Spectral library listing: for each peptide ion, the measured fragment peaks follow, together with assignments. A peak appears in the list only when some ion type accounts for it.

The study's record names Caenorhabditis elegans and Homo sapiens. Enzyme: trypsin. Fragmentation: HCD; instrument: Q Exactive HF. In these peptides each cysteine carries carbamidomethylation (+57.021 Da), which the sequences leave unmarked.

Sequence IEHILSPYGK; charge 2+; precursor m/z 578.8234
84.045;84 imm(E-H2O)
84.081;141 imm(K-NH3)
86.097;1000 imm(L/I)
101.108;23 imm(K)
102.056;75 imm(E)
110.072;314 imm(H)
129.102;201 y1-H2O
130.086;116 y1-NH3
136.076;85 imm(Y)
147.113;197 y1
186.122;46 y2-H2O
187.108;42 y2-NH3
204.135;153 y2
215.139;216 a2
243.135;30 b2
362.182;48 b3-H2O
367.198;43 y3
380.193;205 b3
451.268;31 internal-HILS
457.759;200 y8²⁺
464.251;159 y4
493.281;45 b4
513.275;24 y9-H2O²⁺
522.281;27 y9²⁺
551.284;100 y5
664.369;132 y6
693.393;31 b6
777.449;91 y7
Confidence in the match: 0.99

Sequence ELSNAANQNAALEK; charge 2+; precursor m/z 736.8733
102.056;143 a1
129.103;412 y1-H2O
130.087;242 y1-NH3
147.113;575 y1
158.093;121 internal-NA-CO
184.072;70 internal-SN-H2O
186.088;149 internal-NA
201.124;133 internal-LS
202.082;416 internal-SN
215.139;1000 a2
225.123;199 b2-H2O
243.110;79 internal-NQ
243.135;266 b2
257.125;98 internal-NAA
258.145;230 y2-H2O
273.119;239 internal-SNA
276.155;208 y2
312.156;173 b3-H2O
330.168;53 b3
344.155;51 internal-SNAA
389.240;220 y3
426.199;116 b4-H2O
427.187;85 b4-NH3
428.187;98 internal-ANQN
460.275;256 y4
497.236;372 b5-H2O
498.226;64 b5-NH3
515.246;53 b5
531.311;122 y5
569.268;49 b6-NH3
606.793;146 y12-H2O²⁺
645.355;169 y6
756.390;85 y7-NH3
773.418;88 y7
870.427;95 y8-NH3
887.463;320 y8
958.497;395 y9
1029.542;200 y10
1143.566;68 y11
1213.589;61 y12-NH3
1230.607;134 y12
Confidence in the match: 0.99

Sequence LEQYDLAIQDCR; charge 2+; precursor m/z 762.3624
112.088;81 imm(R-NH3)
136.076;599 imm(Y)
158.092;96 y1-NH3
175.119;443 y1
215.139;532 a2
243.134;428 b2
335.149;1000 y2
371.194;289 b3
392.181;86 internal-YDL
407.155;159 internal-QYD
450.178;158 y3
578.235;471 y4
632.294;199 y10-H2O²⁺
691.320;499 y5
875.444;530 y7
990.472;610 y8
1153.532;539 y9
1264.558;104 y10-NH3
1281.588;128 y10
Confidence in the match: 0.99

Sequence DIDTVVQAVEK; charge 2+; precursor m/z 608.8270
84.045;93 imm(E-H2O)
84.081;99 imm(K-NH3)
86.097;823 imm(L/I)
88.040;44 a1
101.072;130 imm(Q)
102.056;133 imm(E)
129.103;158 y1-H2O
130.087;113 y1-NH3
147.113;180 y1
201.124;1000 a2
229.118;203 b2
258.145;60 y2-H2O
276.156;49 y2
299.172;78 internal-VQA
316.148;47 a3
344.145;43 b3
375.222;45 y3
398.237;55 internal-VVQA
427.179;54 b4-H2O
446.265;72 y4
557.294;35 y5-NH3
574.321;44 y5
673.389;134 y6
772.460;49 y7
988.535;82 y9
Confidence in the match: 0.99

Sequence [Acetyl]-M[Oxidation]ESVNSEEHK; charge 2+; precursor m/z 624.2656
87.056;32 imm(N)
102.056;86 imm(E)
110.072;204 imm(H)
129.103;217 y1-H2O
130.087;110 y1-NH3
147.113;202 y1
159.113;33 internal-SV-CO
162.058;113 a1
169.097;89 internal-SV-H2O
187.107;34 internal-SV
189.086;31 internal-ES-CO
190.054;1000 b1
199.071;64 internal-ES-H2O
202.082;34 internal-NS
217.083;48 internal-ES
249.098;38 internal-EH-H2O
255.097;97 b2-CH4SO
266.161;106 y2-H2O
267.108;25 internal-EH
284.172;239 y2
319.097;83 b2
342.128;51 b3-CH4SO
378.134;34 a3
388.118;84 b3-H2O
406.126;70 b3
413.211;65 y3
465.224;26 y8²⁺
487.189;33 b4-H2O
520.736;54 y9-H2O²⁺
529.741;28 y9²⁺
542.257;54 y4
592.263;65 prec-CH4SO²⁺
615.257;64 prec-H2O²⁺
629.288;93 y5
725.321;33 y6-H2O
726.300;33 y6-NH3
743.334;223 y6
842.403;104 y7
911.427;25 y8-H2O
929.435;120 y8
1040.459;62 y9-H2O
1058.476;162 y9
Confidence in the match: 0.99

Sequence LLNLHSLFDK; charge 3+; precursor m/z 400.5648
84.081;165 imm(K-NH3)
86.097;1000 imm(L/I)
110.072;155 imm(H)
120.081;136 imm(F)
129.102;167 y1-H2O
130.086;173 y1-NH3
147.113;208 y1
173.129;46 internal-SL-CO
183.113;63 internal-SL-H2O
199.181;177 a2
200.139;124 internal-LN-CO
201.124;47 internal-SL
225.099;51 internal-HS
227.176;35 b2
228.134;136 internal-LN
244.129;25 y2-H2O
251.151;44 internal-LH
262.141;101 y2
320.171;17 internal-LHS-H2O
338.182;41 internal-LHS
341.220;20 b3
364.691;27 y6-H2O²⁺
365.193;34 internal-NLH
373.694;114 y6²⁺
409.209;59 y3
430.240;43 y7²⁺
478.747;23 y8-NH3²⁺
485.248;22 internal-HSLF
487.260;44 y8²⁺
522.292;35 y4
543.799;32 y9²⁺
609.325;113 y5
728.370;19 y6-H2O
746.385;107 y6
859.471;33 y7
Confidence in the match: 0.99